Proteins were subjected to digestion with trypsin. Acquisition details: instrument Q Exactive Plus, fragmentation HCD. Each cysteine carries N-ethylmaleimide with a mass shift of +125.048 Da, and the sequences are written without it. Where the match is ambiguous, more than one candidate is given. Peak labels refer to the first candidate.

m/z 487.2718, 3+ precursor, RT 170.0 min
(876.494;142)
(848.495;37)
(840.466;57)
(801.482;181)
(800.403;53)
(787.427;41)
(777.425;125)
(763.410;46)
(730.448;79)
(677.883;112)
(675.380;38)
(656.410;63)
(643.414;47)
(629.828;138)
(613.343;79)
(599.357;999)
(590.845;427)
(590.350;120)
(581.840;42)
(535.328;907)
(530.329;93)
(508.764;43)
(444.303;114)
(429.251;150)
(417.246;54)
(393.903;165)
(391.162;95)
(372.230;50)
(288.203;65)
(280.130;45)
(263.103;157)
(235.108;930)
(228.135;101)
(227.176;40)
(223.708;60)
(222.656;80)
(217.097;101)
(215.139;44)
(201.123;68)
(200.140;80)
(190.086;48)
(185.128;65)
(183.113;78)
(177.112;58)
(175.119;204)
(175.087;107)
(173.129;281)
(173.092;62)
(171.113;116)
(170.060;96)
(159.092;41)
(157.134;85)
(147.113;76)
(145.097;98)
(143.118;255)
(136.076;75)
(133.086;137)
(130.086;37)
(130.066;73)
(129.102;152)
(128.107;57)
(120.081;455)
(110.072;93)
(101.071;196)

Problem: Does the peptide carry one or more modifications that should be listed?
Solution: No modifications to list.

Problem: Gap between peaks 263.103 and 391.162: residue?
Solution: The residue mass of glutamine (Q) is 128.059, which matches the gap of 128.059.

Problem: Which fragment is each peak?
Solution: 101.071 -> Q immonium | 120.081 -> F immonium | 157.134 -> internal-LA-CO | 175.119 -> y(1) | 185.128 -> internal-LA | 200.140 -> internal-QV-CO | 222.656 -> y(3) 2+ | 228.135 -> internal-QV | 235.108 -> a(2) | 263.103 -> b(2) | 288.203 -> y(2) | 372.230 -> y(6) 2+ | 391.162 -> b(3) | 429.251 -> y(7) 2+ | 444.303 -> y(3) | 535.328 -> y(9) 2+ | 590.350 -> y(10)-H2O 2+ | 590.845 -> y(10)-NH3 2+ | 599.357 -> y(10) 2+ | 613.343 -> y(5)-NH3 | 840.466 -> y(7)-NH3

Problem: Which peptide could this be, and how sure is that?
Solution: DFQVLNLADRIR, probability 0.99

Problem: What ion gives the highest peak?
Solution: m/z 599.357: y(10) 2+, the last 10 residues (QVLNLADRIR), charge 2+.

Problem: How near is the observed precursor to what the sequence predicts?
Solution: Referenced to the computed m/z of 487.2720, the error is -0.5 ppm.